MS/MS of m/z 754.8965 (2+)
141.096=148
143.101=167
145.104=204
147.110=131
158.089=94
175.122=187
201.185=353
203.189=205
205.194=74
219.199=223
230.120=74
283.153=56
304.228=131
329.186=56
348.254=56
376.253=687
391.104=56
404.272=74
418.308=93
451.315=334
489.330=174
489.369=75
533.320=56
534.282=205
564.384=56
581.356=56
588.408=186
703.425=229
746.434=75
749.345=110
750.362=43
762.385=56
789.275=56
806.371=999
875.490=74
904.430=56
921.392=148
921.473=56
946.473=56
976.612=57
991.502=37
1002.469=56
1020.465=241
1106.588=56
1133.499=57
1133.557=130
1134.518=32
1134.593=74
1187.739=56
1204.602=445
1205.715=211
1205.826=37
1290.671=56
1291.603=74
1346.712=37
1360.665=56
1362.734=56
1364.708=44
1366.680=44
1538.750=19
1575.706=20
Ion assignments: 175.12: y1 +R | 749.35: y6 | 806.37: y7 +G | 921.39: y8 +D | 1020.47: y9 +V | 1133.56: y10 +L | 376.25: b1 +(+304.21)-A | 489.33: b2 +L | 588.41: b3 +V | 703.43: b4 +D | 1002.47: y9-H2O | 348.25: a1 | 329.19: int(TQV)
Sequence: (+304.21)-ALVDGPC(+45.99)TQVR
Probability: 99%
Alternative assignments: none in contention
Monoisotopic mass: 1507.7794 Da; Explained intensity: 40%; Backbone bonds with an ion: 6 of 10; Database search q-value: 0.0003; Protein: Large ribosomal subunit protein eL14 (RPL14, P50914); Protein positions: 36-46; Order taken from the database: P6-V10

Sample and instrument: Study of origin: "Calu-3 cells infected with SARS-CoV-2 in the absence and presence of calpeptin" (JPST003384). The material is from Homo sapiens. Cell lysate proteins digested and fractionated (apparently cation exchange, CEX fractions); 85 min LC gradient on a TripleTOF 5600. The sample: strain: Calu-3; material: cells. Digest: trypsin. The measurements were made on TripleTOF 5600.